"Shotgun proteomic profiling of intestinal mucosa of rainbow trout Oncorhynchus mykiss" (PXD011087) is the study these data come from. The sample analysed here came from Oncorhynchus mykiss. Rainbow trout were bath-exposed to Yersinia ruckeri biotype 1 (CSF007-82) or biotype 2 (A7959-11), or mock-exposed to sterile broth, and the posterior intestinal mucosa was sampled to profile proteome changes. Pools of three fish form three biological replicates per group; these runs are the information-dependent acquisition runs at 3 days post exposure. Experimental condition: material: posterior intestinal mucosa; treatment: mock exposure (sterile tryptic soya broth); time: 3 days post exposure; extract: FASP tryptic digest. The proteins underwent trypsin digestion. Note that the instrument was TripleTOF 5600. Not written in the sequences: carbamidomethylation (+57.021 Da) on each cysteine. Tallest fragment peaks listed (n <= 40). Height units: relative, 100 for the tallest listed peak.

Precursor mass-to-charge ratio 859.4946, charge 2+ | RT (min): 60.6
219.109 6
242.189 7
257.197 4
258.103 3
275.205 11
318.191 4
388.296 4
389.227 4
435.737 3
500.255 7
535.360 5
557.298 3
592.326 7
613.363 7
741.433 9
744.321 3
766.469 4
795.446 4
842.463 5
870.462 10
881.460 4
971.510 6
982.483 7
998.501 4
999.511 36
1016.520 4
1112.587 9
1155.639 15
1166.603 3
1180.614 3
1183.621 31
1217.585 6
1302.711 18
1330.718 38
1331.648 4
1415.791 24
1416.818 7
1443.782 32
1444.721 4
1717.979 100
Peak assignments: 1717.979 is parent | 1330.718 is b11 | 999.511 is b8 | 1443.782 is b12 | 1183.621 is b10 | 1415.791 is a12 | 1302.711 is y11-NH3 | 1155.639 is a10 | 275.205 is y2 | 870.462 is b7 | 1112.587 is b9 | 741.433 is b6 | 500.255 is b8²⁺ | 613.363 is b5 | 592.326 is b10²⁺ | 982.483 is b8-NH3 | 971.510 is a8 | 535.360 is y4 | 257.197 is y2-H2O | 388.296 is y3 | 1166.603 is b10-NH3 | 435.737 is b7²⁺
Candidate: RIETLQEEIAFLKK
ID confidence: 99%
Also possible: none found
Mods: none | Elemental formula: C78H132N20O23 | Intensity explained: 83% | Bonds covered: 8 of 13 | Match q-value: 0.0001